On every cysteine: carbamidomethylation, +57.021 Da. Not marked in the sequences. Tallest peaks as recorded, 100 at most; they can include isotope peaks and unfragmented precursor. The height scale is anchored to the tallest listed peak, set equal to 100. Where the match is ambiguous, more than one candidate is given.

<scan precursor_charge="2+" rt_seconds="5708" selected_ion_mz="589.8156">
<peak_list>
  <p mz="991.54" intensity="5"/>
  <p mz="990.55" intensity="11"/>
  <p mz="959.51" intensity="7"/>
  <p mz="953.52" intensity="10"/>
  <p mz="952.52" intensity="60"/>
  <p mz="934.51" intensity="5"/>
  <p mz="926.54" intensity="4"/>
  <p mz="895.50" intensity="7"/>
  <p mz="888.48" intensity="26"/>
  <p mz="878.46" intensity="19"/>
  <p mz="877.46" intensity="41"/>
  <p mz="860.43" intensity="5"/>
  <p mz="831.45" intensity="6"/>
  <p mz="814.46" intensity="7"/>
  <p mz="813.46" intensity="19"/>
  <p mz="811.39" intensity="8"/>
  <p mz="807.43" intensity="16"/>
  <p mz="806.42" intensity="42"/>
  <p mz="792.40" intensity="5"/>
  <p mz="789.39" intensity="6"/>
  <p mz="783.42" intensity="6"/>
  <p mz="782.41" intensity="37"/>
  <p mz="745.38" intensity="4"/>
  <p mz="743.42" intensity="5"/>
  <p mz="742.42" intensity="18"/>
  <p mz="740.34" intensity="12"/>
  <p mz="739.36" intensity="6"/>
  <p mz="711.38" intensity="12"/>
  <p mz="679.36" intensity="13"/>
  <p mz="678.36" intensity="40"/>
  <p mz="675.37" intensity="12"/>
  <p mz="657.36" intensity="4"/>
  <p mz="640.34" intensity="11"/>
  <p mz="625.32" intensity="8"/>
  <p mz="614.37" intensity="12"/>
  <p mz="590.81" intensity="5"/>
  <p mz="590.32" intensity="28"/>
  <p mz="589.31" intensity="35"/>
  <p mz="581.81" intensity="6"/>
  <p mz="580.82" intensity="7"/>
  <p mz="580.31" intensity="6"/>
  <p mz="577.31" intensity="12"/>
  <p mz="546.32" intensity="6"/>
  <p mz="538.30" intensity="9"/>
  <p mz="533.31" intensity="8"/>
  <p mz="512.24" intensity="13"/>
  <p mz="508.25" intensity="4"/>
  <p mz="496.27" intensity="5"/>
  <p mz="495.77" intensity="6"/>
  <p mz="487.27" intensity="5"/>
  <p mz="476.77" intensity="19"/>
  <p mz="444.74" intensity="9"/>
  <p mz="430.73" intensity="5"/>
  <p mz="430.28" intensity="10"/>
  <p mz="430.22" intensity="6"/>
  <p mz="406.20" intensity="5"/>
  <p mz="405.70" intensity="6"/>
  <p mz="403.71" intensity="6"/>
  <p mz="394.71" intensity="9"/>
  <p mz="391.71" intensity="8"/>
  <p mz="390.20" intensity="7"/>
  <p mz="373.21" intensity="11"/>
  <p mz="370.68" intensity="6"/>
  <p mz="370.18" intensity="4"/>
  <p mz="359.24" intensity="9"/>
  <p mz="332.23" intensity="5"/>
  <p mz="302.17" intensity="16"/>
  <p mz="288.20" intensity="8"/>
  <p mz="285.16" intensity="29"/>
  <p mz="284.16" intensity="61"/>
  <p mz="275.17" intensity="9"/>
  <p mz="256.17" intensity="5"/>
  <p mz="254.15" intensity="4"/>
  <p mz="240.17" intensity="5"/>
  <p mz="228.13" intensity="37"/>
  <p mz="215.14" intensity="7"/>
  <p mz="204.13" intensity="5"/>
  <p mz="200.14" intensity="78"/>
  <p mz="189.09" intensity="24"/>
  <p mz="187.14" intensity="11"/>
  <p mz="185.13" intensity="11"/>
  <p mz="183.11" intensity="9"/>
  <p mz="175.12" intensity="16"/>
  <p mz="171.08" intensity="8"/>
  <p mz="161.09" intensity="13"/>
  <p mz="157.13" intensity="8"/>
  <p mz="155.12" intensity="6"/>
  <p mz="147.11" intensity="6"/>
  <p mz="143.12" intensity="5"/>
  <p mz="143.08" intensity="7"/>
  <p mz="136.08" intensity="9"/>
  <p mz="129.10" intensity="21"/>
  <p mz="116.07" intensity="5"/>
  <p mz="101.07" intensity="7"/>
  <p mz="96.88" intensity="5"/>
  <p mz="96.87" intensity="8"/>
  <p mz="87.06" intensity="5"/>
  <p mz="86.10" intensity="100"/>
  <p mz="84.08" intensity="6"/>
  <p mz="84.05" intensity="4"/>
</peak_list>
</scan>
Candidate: STLAQTM[+15.9949]AALR
Probability correct: 99%
Competing matches: none close
Modifications: oxidation on M7
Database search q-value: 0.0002
Neutral mass: 1177.617 Da
Stretches of unproven order: S1-T2
Annotation: 86.10 is imm(L/I) | 284.16 is b(3)-H2O | 806.42 is y(7) | 877.46 is y(8) | 678.36 is y(6) | 189.09 is b(2) | 813.46 is y(8)-CH4SO | 878.46 is y(8) isotope | 742.42 is y(7)-CH4SO | 175.12 is y(1) | 807.43 is y(7) isotope | 302.17 is b(3) | 161.09 is a(2) | 679.36 is y(6) isotope | 614.37 is y(6)-CH4SO | 577.31 is y(5) | 373.21 is b(4) | 990.55 is y(9) | 430.28 is y(4) | 394.71 is y(7)-H2O++ | 359.24 is y(3) | 288.20 is y(2) | 171.08 is b(2)-H2O | 580.82 is parent-H2O++ | 101.07 is imm(Q) | 814.46 is y(8)-CH4SO isotope | 495.77 is y(9)++ | 430.22 is y(8)-H2O++ | 403.71 is y(7)++ | 789.39 is y(7)-NH3 | 430.73 is y(8)-H2O++ isotope | 256.17 is int. AAL | 487.27 is y(9)-NH3++ | 496.27 is y(9)++ isotope | 860.43 is y(8)-NH3 | 926.54 is y(9)-CH4SO | 84.05 is imm(Q-NH3)
Probably co-isolated: NIGIAAHIDAGK (2+), giving 147.11 is y(1) | 204.13 is y(2) | 228.13 is b(2) | 275.17 is y(3) | 285.16 is b(3) | 390.20 is y(4) | 640.34 is y(6) | 711.38 is y(7) | 782.41 is y(8) | 895.50 is y(9) | 952.52 is y(10)

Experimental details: The sample: organism: Synechococcus; treatment: cyanophage infection. Peptides were produced with trypsin as the protease. Spectra from Q Exactive, fragmentation method HCD.